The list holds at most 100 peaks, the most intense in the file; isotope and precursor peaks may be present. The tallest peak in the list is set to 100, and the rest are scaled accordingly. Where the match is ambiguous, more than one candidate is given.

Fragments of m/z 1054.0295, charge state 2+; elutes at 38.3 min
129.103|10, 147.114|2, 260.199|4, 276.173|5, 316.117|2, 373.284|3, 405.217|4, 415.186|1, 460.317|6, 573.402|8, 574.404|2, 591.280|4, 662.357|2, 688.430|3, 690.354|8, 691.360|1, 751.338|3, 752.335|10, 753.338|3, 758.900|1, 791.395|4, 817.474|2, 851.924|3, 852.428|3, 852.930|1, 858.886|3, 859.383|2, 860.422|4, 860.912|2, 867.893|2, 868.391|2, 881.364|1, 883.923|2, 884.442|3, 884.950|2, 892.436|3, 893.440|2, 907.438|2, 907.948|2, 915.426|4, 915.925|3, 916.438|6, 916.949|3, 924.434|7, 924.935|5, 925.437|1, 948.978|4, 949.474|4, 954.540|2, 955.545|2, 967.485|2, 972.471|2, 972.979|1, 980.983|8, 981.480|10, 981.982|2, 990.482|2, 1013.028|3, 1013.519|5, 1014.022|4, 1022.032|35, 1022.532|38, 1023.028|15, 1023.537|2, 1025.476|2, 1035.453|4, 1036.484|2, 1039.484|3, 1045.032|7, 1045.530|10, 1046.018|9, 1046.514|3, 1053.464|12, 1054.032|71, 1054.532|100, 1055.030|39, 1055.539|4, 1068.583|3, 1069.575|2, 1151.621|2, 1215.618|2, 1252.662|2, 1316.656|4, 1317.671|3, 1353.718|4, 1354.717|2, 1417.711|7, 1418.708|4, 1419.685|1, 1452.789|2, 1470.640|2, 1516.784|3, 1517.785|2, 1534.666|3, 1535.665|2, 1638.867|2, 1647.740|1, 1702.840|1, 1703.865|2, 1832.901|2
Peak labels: 147.11 y1 +K, 260.20 y2 +L, 373.28 y3 +L, 460.32 y4 +S, 573.40 y5 +L, 688.43 y6 +D, 817.47 y7 +E, 954.54 y8 +H, 1068.58 y9 +N, 1215.62 y10 +M(ox), 1316.66 y11 +T, 1417.71 y12 +T, 1516.78 y13 +V, 758.90 y13++, 1702.84 y15 +GE, 851.92 y15++, 916.44 y16++ +E, 276.17 b2 +FK, 405.22 b3 +E, 591.28 b5 +GE, 690.35 b6 +V, 791.40 b7 +T, 892.44 b8 +T, 1039.48 b9 +M(ox), 1534.67 b13, 1647.74 b14 +L, 867.89 b15++ +S, 924.43 b16++ +L, 980.98 b17++ +L, 129.10 y1-H2O, 1151.62 y10-CH4SO, 1252.66 y11-CH4SO, 1353.72 y12-CH4SO, 1452.79 y13-CH4SO, 907.44 y16-H2O++, 858.89 b15-H2O++, 915.43 b16-H2O++, 972.47 b17-NH3++, 662.36 a6, 1022.03 parent-CH4SO++, 1045.03 parent-H2O++, 1045.53 parent-NH3++, 1054.03 parent++, 316.12 int EGE, 415.19 int EGEV, 574.40 y5 isotope, 691.36 b6 isotope, 852.43 y15++ isotope, 852.93 y15++ 2nd isotope, 859.38 b15-H2O++ isotope, 868.39 b15++ isotope, 893.44 b8 isotope, 915.93 b16-H2O++ isotope, 924.94 b16++ isotope, 925.44 b16++ 2nd isotope, 955.55 y8 isotope, 972.98 b17-NH3++ isotope, 981.48 b17++ isotope, 981.98 b17++ 2nd isotope, 1022.53 parent-CH4SO++ isotope, 1023.03 parent-CH4SO++ 2nd isotope, 1023.54 parent-CH4SO++ 3rd isotope, 1054.53 parent++ isotope, 1055.03 parent++ 2nd isotope, 1055.54 parent++ 3rd isotope, 1317.67 y11 isotope, 1354.72 y12-CH4SO isotope, 1418.71 y12 isotope, 1517.79 y13 isotope, 1535.67 b13 isotope
Putative IDs:
1. FKEGEVTTM(ox)NHEDLSLLK (prob. 99%)
Modifications: oxidation on M9
Error: +6.7 ppm
Species: Homo sapiens
Observed mass: 2106.044 Da

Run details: The sample derives from Homo sapiens. The peptides result from digestion with trypsin. Method used for fragmentation: HCD.